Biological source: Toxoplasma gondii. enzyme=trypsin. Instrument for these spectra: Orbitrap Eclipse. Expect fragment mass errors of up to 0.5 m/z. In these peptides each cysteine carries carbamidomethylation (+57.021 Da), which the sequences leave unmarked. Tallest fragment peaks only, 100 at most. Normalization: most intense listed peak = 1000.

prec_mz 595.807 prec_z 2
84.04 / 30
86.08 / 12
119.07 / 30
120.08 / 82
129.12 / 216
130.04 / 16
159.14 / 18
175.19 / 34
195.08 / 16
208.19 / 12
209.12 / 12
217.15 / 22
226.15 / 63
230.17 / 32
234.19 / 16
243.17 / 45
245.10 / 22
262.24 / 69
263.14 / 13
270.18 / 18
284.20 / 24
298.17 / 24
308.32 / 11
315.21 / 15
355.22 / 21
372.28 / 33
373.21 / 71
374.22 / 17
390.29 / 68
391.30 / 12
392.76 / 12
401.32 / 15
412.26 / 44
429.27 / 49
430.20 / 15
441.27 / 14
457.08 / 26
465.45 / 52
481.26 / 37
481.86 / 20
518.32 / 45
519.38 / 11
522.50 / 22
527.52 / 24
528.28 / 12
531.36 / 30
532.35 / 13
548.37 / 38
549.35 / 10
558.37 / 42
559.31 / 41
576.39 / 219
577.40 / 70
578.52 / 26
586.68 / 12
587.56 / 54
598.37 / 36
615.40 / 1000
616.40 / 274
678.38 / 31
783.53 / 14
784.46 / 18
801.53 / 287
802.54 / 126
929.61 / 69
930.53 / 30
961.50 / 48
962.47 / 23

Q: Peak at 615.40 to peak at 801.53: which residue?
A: The difference is 186.13, which corresponds to tryptophan (W), residue mass 186.08.

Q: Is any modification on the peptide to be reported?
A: No, there is none to report.

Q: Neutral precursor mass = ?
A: Result 1189.599 Da; calc: (m/z − 1.00728) × 2.

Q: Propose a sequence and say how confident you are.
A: FNKWPGSAQR, probability 99%

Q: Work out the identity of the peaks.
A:
y1	175.19
y5	518.32
y6	615.40
y7	801.53
y8	929.61
y8^2	465.45
y9^2	522.50
b2	262.24
b3	390.29
b4	576.39
y6-17	598.37
b2-17	245.10
b3-18	372.28
b3-17	373.21
b4-18	558.37
a4	548.37
b3 13C	391.30
y5 13C	519.38
b4 13C	577.40
y6 13C	616.40
y7 13C	802.54
y8 13C	930.53

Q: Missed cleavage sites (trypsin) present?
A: The enzyme failed to cut after K3, giving a count of 1.

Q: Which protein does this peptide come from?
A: PDI family protein (TGME49_225790, A0A125YFI4), residues 161 to 170.

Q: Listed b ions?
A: b2, b3 and b4.

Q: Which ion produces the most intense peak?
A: The peak at m/z 615.40 is assigned to y6, which represents the last 6 residues (PGSAQR), charge 1+.